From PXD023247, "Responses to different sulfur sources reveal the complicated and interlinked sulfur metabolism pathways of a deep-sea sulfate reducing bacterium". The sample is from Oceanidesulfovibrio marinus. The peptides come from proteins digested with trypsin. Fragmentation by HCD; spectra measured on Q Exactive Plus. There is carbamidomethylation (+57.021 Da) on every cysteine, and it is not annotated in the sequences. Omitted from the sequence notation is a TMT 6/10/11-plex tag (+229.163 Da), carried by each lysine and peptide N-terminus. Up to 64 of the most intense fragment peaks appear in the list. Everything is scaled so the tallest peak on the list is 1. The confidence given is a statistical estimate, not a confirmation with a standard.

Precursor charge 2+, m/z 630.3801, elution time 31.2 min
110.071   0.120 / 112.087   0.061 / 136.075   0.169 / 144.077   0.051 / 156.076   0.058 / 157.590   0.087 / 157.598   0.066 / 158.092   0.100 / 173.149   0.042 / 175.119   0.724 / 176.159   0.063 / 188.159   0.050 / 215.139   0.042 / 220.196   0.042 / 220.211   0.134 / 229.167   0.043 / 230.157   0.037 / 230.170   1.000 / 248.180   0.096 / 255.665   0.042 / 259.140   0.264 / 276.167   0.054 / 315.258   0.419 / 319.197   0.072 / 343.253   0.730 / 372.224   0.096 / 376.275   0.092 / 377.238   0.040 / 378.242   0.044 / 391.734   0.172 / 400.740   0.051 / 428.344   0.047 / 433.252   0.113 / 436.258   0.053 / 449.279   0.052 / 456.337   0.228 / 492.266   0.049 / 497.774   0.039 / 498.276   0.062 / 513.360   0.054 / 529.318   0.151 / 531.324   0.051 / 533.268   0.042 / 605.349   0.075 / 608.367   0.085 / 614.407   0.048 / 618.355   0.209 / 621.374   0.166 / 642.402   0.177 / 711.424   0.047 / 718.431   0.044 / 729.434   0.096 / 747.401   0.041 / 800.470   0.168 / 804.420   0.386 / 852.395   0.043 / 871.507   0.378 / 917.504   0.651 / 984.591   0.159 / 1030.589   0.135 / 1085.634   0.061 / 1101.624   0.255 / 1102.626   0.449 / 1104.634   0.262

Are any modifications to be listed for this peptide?
No modification to report.

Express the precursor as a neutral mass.
1258.746 Da = 2 × (m/z − 1.00728).

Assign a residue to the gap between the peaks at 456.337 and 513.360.
For a gap of 57.023, the match is glycine (G), with residue mass 57.021.

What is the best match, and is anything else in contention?
IIGESAALTR
ID confidence: very strong, 99%

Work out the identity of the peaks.
175.119 is y1, 276.167 is y2, 531.324 is y5, 618.355 is y6, 747.401 is y7, 804.420 is y8, 917.504 is y9, 343.253 is b1, 456.337 is b2, 513.360 is b3, 642.402 is b4, 729.434 is b5, 800.470 is b6, 871.507 is b7, 984.591 is b8, 1085.634 is b9, 158.092 is y1-NH3, 259.140 is y2-NH3, 372.224 is y3-NH3, 711.424 is b5-H2O, 315.258 is a1, 428.344 is a2, 614.407 is a4, 621.374 is p-H2O²⁺, 215.139 is internal-LT, 112.087 is immonium R-NH3, 230.170 is intact tag

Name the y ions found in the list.
y1, y2, y5, y6, y7, y8 and y9.

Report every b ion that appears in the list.
b1, b2, b3, b4, b5, b6, b7, b8 and b9.

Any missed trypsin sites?
None were missed.